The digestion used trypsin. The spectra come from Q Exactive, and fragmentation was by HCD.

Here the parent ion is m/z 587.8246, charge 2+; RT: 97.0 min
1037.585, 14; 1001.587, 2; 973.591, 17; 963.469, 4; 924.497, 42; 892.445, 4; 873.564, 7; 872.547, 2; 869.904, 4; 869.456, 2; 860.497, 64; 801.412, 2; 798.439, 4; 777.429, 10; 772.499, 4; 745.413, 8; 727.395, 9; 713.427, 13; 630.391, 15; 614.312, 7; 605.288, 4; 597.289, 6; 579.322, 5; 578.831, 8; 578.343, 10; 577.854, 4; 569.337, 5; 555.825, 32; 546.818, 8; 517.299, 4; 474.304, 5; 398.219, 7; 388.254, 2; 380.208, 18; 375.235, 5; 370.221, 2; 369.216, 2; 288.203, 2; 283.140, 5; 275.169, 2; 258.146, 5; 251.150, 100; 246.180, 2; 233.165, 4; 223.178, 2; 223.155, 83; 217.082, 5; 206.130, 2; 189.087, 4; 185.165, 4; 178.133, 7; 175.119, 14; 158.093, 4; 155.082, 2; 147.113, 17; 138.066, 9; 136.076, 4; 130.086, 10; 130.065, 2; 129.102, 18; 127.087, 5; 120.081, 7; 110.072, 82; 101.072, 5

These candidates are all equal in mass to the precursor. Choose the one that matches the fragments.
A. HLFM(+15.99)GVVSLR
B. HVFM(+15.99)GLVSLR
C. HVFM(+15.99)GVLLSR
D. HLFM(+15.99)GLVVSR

Candidate A.

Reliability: firm, 99%
Explained peaks:
mz,ion
251.150,b2
223.155,a2
110.072,Imm-H
860.497,y8-CH4SO
924.497,y8
555.825,precursor-CH4SO^2
380.208,b3-H2O
630.391,y6
175.119,y1
1037.585,y9
713.427,y7-CH4SO
777.429,y7
120.081,Imm-F
398.219,b3
474.304,y4
375.235,y3
158.093,y1-NH3
370.221,a3
288.203,y2